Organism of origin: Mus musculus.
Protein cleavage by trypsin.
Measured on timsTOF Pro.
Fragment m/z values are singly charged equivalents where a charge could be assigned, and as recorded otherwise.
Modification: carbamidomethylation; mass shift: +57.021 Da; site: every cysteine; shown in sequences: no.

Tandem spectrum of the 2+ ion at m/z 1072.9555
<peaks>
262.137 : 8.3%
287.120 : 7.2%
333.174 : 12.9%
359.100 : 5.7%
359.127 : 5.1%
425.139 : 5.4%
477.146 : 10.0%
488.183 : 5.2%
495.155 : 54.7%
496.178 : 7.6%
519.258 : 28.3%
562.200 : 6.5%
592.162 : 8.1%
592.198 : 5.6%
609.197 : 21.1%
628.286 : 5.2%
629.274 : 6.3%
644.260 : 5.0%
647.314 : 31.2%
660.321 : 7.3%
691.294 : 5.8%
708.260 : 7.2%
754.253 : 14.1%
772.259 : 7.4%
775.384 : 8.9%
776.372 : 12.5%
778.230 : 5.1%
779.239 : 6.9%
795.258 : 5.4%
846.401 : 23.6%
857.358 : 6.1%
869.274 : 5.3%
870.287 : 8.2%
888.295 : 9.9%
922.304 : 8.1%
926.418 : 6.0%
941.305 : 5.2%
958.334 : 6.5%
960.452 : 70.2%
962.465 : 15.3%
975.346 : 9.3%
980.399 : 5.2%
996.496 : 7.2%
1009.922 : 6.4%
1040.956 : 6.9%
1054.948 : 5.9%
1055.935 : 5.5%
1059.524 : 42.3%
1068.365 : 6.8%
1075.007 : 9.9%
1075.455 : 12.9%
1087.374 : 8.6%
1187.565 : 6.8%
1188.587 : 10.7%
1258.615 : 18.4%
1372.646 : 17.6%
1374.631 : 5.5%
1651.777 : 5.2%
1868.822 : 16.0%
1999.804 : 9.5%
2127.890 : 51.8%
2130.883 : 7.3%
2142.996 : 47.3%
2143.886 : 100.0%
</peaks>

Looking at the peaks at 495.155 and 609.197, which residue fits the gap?
The difference is 114.042, which corresponds to asparagine (N), residue mass 114.043.

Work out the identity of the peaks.
y2	262.137
y3	333.174
y4	519.258
y5	647.314
y6	775.384
y7	846.401
y8	960.452
y9	1059.524
y10	1187.565
y11	1258.615
y15	1868.822
b3	495.155
b4	609.197
b5	772.259
b7	958.334
b3-H2O	477.146
b4-NH3	592.162
b5-CH4SO	708.260
b5-H2O	754.253
b6-H2O	869.274
b7-NH3	941.305
b8-H2O	1068.365
p-CH4SO++	1040.956

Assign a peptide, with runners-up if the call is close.
M[+15.9949]EW[+31.9898]NYDAQVNAQQWADK
Confidence: 0.90
Other contenders: n/a

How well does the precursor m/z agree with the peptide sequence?
The expected m/z is 1072.9525, making the error +2.8 ppm.

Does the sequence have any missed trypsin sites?
No missed sites.